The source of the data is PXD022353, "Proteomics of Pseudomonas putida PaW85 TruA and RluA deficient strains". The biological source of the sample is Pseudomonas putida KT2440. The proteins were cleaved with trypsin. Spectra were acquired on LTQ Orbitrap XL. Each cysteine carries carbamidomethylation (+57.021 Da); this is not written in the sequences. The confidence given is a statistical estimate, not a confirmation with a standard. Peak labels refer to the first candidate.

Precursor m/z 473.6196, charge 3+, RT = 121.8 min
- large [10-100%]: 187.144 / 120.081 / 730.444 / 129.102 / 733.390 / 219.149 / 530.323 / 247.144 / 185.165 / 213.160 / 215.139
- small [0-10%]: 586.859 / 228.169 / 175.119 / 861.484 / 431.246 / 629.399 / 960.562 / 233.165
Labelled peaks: 733.390 = y7; 861.484 = y8; 431.246 = y8^2; 960.562 = y9; 530.323 = y10^2; 586.859 = y11^2; 247.144 = b2; 129.102 = y1-H2O; 219.149 = a2; 185.165 = int. IV-CO; 213.160 = int. IV; 228.169 = int. VK; 120.081 = Imm-F
First choice: VFIVVKPGMTVTK
How sure: highly likely, 90%
Mods: none
Formula: C67H115N15O16S
Share of listed intensity explained: 63%
Backbone bonds with an ion: 5 of 12